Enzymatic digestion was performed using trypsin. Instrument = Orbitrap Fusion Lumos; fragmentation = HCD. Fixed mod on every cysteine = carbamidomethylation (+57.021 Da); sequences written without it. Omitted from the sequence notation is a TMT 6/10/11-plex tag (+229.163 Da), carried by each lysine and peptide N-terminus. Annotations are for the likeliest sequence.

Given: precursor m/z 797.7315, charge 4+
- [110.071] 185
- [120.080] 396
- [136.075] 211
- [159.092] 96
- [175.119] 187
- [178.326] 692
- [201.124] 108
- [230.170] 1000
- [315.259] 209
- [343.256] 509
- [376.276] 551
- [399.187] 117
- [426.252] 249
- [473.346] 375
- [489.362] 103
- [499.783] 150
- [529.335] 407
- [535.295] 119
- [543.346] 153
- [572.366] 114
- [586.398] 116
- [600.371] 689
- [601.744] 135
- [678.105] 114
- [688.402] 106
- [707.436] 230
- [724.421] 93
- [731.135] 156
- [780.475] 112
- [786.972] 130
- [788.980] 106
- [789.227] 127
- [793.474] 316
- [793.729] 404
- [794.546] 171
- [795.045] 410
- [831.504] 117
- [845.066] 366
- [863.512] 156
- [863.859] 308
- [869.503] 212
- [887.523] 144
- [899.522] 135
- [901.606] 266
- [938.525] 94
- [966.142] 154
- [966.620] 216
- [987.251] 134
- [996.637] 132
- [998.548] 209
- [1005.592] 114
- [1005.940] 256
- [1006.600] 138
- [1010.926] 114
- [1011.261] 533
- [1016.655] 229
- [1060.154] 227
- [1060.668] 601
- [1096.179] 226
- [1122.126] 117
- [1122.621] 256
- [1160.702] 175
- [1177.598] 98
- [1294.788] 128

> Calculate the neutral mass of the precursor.
3186.897 Da = 4 × (m/z − 1.00728).

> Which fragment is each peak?
y1 +K (376.276) | y4^2 +VIK (473.346) | y8^2 (794.546) | y9^2 +T (845.066) | y10^2 +L (901.606) | y11^2 +E (966.142) | y12^2 +T (1016.655) | y12^3 (678.105) | y13^2 +S (1060.154) | y18^2 (1294.788) | y18^3 (863.512) | b1 +I (343.256) | b2 +W (529.335) | b3 +A (600.371) | b6 +PTA (869.503) | b7 +E (998.548) | b17^2 (1122.126) | b5-18 (780.475) | a1 (315.259) | a3 (572.366) | p-17^4 (793.474) | internal-PTAE (399.187) | immonium W (159.092) | cleaved tag (230.170) | p-17^4 isotope (793.729) | b17^2 isotope (1122.621)

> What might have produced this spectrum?
IWAPTAEASTELTGLKDVIKK (99%)

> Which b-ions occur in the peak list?
b1, b2, b3, b6, b7 and b17.